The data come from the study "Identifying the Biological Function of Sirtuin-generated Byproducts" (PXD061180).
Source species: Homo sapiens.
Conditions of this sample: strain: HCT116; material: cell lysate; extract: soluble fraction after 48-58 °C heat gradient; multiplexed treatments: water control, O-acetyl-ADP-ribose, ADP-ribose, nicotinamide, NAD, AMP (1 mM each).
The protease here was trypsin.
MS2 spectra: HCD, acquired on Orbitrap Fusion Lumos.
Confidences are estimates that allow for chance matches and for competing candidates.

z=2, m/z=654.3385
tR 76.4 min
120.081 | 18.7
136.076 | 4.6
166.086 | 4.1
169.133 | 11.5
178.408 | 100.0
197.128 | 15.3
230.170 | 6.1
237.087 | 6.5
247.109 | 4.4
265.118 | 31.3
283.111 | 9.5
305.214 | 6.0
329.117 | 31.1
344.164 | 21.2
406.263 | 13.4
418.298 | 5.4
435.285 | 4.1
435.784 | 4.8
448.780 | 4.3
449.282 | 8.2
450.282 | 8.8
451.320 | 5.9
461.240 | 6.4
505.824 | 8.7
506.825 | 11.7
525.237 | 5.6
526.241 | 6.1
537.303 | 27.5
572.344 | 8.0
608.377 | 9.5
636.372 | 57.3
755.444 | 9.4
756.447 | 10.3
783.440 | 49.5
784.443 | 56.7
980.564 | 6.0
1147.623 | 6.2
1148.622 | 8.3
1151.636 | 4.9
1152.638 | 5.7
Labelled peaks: 329.12: y2; 525.24: y4; 406.26: b1; 537.30: b2; 636.37: b3; 783.44: b4; 265.12: y2-CH4SO; 461.24: y4-CH4SO; 608.38: a3; 755.44: a4; 344.16: internal PVM(ox); 120.08: immonium F; 136.08: immonium Y; 305.21: whole tag
Leading candidate: (tmtpro)-TMVFPVM(ox)Y
Confidence: 0.98
Not ruled out: none
Modified residues: a TMTpro tag on the N-terminus and oxidation on M7
Elemental formula: C55[13C]7H95N9[15N]2O15S2
Monoisotopic mass: 1306.6626 Da
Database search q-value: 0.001
Cleavage: one end was not made by the enzyme